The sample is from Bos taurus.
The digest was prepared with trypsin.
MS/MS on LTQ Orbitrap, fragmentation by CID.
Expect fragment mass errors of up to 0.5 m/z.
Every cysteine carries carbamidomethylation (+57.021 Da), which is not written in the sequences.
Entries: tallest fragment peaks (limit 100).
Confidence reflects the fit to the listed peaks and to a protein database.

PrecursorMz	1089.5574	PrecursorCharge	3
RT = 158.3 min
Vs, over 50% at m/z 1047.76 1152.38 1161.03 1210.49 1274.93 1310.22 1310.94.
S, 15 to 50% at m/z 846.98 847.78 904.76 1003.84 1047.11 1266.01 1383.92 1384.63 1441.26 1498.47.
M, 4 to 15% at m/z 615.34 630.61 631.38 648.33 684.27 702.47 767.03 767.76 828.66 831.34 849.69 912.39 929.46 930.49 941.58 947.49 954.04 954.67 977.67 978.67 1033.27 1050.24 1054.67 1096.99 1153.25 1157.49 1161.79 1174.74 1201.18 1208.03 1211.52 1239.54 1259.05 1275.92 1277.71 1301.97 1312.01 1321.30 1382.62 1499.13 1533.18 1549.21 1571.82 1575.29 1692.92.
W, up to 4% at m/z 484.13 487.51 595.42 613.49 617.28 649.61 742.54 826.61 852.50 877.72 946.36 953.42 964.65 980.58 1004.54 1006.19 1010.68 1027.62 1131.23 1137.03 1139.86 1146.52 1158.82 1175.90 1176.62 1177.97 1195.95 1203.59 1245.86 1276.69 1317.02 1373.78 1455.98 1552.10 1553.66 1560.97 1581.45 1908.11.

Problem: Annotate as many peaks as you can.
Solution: 849.69 -> y7 | 1692.92 -> y14 | 846.98 -> y14^2 | 904.76 -> y15^2 +D | 954.04 -> y16^2 +V | 1003.84 -> y17^2 +V | 1047.11 -> y18^2 +S | 1161.03 -> y20^2 +QV | 1210.49 -> y21^2 +V | 1274.93 -> y22^2 +E | 1310.22 -> y23^2 +A | 1383.92 -> y24^2 +F | 1498.47 -> y26^2 +DN | 648.33 -> b6 | 947.49 -> b9 +AEV | 1174.74 -> b11 +QV | 1560.97 -> b28^2 | 929.46 -> b9-H2O | 631.38 -> b6-NH3 or b12^2 | 831.34 -> b8-NH3 or y7-H2O | 1266.01 -> y22-H2O^2 or y22-NH3^2 | 1175.90 -> b11 M+1

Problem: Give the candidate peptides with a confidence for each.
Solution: GLTDNFAEVQVSVVDCPDLTKEPFTFPIK, probable, 90%

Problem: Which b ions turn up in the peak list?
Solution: b6, b9, b11 and b28.